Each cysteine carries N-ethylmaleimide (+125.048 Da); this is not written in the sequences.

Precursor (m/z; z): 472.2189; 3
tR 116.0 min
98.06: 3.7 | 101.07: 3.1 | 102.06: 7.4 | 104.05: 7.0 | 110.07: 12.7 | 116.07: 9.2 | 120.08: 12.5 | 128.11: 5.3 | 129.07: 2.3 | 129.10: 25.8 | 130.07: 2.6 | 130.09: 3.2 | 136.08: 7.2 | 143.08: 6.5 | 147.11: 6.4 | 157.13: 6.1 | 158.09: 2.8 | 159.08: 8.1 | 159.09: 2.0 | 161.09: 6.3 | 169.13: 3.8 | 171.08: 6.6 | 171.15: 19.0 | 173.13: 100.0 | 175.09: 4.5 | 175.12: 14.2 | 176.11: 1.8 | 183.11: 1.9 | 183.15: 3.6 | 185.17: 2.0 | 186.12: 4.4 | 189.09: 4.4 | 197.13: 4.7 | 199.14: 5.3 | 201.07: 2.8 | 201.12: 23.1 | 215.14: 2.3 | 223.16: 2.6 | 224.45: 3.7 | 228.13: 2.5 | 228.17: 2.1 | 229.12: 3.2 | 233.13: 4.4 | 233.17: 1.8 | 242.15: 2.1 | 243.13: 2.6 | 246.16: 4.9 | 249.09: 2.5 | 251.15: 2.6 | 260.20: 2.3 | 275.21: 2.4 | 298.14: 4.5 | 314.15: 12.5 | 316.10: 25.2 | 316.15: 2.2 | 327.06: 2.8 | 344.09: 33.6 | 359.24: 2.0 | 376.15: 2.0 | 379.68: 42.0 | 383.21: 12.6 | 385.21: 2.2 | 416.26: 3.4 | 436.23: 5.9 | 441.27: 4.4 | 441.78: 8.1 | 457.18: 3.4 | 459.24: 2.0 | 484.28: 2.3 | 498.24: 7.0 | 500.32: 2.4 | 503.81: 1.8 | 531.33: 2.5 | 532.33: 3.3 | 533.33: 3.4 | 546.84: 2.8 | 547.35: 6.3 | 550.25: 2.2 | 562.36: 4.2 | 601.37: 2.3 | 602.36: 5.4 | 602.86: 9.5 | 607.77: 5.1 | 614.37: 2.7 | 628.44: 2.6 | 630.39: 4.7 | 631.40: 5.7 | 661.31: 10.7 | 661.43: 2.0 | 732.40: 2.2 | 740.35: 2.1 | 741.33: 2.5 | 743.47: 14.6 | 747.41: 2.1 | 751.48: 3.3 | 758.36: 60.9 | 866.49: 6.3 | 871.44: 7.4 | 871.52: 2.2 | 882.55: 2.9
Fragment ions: 175.12: y1 +R | 246.16: y2 +A | 383.21: y3 +H | 498.24: y4 +D | 661.31: y5 +Y | 758.36: y6 +P | 379.68: y6++ | 871.44: y7 +L | 436.23: y7++ | 550.25: y8++ +C | 607.77: y9++ +D | 201.12: b2 +SL | 316.15: b3 +D | 158.09: y1-NH3 | 740.35: y6-H2O | 741.33: y6-NH3 | 183.11: b2-H2O | 298.14: b3-H2O | 173.13: a2 | 229.12: internal-LD | 316.10: internal-DC-CO | 344.09: internal-DC | 376.15: internal-PYD | 457.18: internal-LDC | 110.07: imm. H | 136.08: imm. Y
Top candidate: SLDCLPYDHAR
How sure: 0.99
Monoisotopic mass: 1413.6347 Da | Precursor mass error: +0.1 ppm | Intensity explained: 53% | Bond coverage: 9 of 10 | Taxon: Drosophila melanogaster | Measured neutral mass: 1413.635 Da | Residues whose order the peaks leave open: S1-L2

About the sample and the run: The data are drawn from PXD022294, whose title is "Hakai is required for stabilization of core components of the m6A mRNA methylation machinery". organism=Drosophila melanogaster. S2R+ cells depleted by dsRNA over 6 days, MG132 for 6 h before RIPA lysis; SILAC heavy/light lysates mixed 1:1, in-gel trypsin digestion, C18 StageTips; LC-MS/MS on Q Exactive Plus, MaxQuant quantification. Sample details: strain: S2R+; material: cells; genotype: control knockdown (lacZ dsRNA). Proteolysis: trypsin. The peptide ions were fragmented by HCD; the mass spectrometer was Q Exactive Plus.